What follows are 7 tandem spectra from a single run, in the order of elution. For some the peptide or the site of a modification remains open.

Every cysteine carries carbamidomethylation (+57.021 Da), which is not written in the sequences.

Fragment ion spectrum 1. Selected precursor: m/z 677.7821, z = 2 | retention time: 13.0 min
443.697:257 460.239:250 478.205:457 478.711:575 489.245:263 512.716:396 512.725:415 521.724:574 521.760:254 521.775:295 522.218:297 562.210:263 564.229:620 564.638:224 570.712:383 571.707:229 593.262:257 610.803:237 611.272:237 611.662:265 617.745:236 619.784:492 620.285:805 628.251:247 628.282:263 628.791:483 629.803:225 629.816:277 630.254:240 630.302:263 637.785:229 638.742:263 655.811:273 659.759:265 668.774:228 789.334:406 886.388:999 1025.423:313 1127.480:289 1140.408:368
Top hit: TISS[+79.9663]PTSCEHR (85%)
Calculated monoisotopic mass: 1353.5384 Da; From protein: Sprouty-related, EVH1 domain-containing protein 2 (SPRED2, Q7Z698); Residues: 165-175; Taxon: Homo sapiens; Order not fixed by the main ion series: T1-I2, S3-S4, T6-R11
Peak assignments: {"y7^2": 443.697, "y8-98^2": 478.205, "y9-98^2": 521.724, "y9^2": 570.712, "precursor-98^2": 628.791, "precursor-18^2": 668.774, "y6": 789.334, "y7": 886.388}

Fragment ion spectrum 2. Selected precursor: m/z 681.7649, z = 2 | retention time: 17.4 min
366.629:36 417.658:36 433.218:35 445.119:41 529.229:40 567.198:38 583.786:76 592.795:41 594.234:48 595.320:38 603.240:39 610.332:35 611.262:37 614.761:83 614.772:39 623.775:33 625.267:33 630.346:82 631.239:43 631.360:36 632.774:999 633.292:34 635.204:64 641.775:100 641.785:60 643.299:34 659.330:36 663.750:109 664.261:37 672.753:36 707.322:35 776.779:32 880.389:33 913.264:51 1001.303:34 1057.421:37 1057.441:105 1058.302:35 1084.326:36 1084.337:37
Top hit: [-17.0265]-QRS[+79.9663]MS[+79.9663]PTSTPK (60%)
Peak assignments: {"b6-98^2": 366.629, "y6": 630.346, "precursor-98^2": 632.774, "b5-98": 635.204, "precursor-18^2": 672.753, "b7-18": 913.264, "b8-17": 1001.303}

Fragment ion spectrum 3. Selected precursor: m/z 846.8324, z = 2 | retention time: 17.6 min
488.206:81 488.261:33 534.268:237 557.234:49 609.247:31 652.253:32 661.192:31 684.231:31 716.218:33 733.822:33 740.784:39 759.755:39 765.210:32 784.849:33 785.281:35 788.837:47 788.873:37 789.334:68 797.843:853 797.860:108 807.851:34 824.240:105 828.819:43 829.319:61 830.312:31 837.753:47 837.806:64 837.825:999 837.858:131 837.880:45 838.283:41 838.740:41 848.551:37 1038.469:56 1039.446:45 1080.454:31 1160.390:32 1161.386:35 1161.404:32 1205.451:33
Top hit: ERSDSGGSSS[+79.9663]EPFDR (25%); or ERSDS[+79.9663]GGSSSEPFDR (15%); or ERSDSGGS[+79.9663]SSEPFDR (10%); or ERSDSGGSS[+79.9663]SEPFDR (5%)
Peak assignments (best match): {"b4": 488.206, "y4": 534.268, "b5-18": 557.234, "precursor-98^2": 797.843, "y6": 830.312, "precursor-18^2": 837.825, "y11": 1205.451}

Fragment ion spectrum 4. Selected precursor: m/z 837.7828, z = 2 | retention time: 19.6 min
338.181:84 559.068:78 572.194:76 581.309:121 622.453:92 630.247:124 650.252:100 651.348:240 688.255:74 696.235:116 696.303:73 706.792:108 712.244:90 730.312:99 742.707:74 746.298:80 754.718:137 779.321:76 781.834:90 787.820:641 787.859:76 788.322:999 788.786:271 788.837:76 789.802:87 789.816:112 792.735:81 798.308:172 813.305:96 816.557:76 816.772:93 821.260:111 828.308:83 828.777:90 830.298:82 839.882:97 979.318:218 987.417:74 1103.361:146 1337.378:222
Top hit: GY[+79.9663]DRYEDY[+79.9663]DYR (90%)
Calculated monoisotopic mass: 1673.5436 Da; From protein: Transformer-2 protein homolog alpha (TRA2A, Q13595); Residues: 245-255; Taxon: Homo sapiens; Order not fixed by the main ion series: G1-D3, Y5-D7, Y8-D9, Y10-R11
Peak assignments: {"y2": 338.181, "b4": 572.194, "y8^2": 630.247, "y4": 696.235, "precursor-98^2": 788.786, "precursor-18^2": 828.777, "b7": 979.318, "y7": 1103.361, "b9": 1337.378}

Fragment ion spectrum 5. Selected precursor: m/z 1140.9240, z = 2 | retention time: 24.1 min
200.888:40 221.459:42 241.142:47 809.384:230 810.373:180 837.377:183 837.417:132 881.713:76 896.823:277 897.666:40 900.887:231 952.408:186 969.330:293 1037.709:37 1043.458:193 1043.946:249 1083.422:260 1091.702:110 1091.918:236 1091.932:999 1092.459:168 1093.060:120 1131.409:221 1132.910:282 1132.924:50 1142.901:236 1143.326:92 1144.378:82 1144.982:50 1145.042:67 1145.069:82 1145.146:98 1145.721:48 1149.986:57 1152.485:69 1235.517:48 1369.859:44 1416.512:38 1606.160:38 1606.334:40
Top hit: LSSSDRY[+79.9663]SDAS[+79.9663]DDSFSEPR (15%); or LSSS[+79.9663]DRYSDAS[+79.9663]DDSFSEPR (10%); or LSSSDRYS[+79.9663]DAS[+79.9663]DDSFSEPR (10%); or LS[+79.9663]SSDRYSDAS[+79.9663]DDSFSEPR (10%)
Peak assignments (best match): {"y7": 837.377, "y8": 952.408, "precursor-98^2": 1091.932, "y10-98": 1092.459}

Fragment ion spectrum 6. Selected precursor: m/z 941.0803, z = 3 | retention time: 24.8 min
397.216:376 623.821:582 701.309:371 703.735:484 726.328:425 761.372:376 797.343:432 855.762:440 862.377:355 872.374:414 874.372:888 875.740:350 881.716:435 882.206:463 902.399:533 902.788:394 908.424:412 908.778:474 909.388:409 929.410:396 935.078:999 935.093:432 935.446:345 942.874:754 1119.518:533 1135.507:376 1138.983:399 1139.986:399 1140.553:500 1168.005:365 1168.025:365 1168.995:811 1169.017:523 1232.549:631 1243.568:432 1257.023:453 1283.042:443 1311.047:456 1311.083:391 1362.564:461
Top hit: no confident match

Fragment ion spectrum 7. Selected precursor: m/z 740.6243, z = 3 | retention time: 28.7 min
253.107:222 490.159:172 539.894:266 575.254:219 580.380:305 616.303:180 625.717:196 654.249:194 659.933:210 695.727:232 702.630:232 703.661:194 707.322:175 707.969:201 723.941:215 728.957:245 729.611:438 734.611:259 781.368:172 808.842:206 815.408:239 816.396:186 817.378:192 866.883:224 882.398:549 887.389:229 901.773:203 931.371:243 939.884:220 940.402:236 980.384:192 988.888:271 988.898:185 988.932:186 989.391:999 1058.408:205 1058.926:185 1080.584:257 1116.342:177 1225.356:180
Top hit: DQDMDSDRAY[+79.9663]QYQEFTK (30%); or DQDMDSDRAYQY[+79.9663]QEFTK (25%); or DQDMDSDRAYQYQEFT[+79.9663]K (20%); or DQDMDS[+79.9663]DRAYQYQEFTK (10%)
From protein: G patch domain-containing protein 2 (GPATCH2, Q9NW75); Residues: 190-206; Taxon: Homo sapiens
Peak assignments (best match): {"b4": 490.159, "y10^2": 707.322, "precursor-98^3": 707.969, "precursor-18^3": 734.611, "y6": 815.408, "y14^2": 931.371, "y15-17^2": 980.384, "y15^2": 988.888}

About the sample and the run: The sample derives from Homo sapiens. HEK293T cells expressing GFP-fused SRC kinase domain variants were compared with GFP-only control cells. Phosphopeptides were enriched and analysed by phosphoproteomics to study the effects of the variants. Sample conditions: strain: HEK293T; material: cell lysate; extract: TiO2 phosphopeptide enrichment. The sample was digested using trypsin.